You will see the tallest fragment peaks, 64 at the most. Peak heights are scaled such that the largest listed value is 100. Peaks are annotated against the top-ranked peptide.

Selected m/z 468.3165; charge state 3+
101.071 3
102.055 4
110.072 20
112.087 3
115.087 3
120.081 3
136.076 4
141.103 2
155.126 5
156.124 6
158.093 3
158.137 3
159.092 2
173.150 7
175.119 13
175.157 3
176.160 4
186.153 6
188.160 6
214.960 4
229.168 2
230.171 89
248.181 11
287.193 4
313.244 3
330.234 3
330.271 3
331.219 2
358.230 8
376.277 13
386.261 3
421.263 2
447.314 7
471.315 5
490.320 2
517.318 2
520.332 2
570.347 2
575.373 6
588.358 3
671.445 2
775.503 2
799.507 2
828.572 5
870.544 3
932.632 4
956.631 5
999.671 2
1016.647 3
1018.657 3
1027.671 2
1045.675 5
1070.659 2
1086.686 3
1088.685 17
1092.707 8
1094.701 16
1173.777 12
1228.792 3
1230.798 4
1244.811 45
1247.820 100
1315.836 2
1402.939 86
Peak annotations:
101.07 immonium Q
230.17 intact tag
287.19 b1
330.23 a2
358.23 b2
376.28 y1
447.31 y2
471.32 b3
575.37 y3
828.57 b4
932.63 y4
956.63 b5
999.67 a6
1027.67 b6
1402.94 p
Matches:
  [TMT6plex]-GAIK[TMT6plex]QAK[TMT6plex] [90%]
Mods: a TMT 6/10/11-plex tag on the N-terminus, a TMT 6/10/11-plex tag on K4 and a TMT 6/10/11-plex tag on K7
Monoisotopic mass: 1401.9276 Da
Mass error: +0.0 ppm
Matched intensity: 40%
Cleavages seen: 6 of 6
Neutral mass: 1401.928 Da

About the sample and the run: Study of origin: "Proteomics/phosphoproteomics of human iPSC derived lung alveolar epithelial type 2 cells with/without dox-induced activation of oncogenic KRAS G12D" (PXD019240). Organism(s): Homo sapiens. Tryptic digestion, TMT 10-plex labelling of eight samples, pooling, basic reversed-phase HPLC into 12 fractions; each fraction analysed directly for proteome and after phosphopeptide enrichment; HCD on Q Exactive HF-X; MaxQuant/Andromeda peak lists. Conditions of this sample: strain: iPSC line with NKX2-1 GFP and SFTPC tdTomato reporters; material: iPSC-derived alveolar epithelial type 2 cells; genotype: doxycycline-inducible KRAS G12D in AAVS1; extract: whole proteome; tmt mix: doxycycline vs vehicle. Protein cleavage by trypsin. Spectra were acquired on Q Exactive HF-X. Note that fragments of known charge are reported as if singly charged.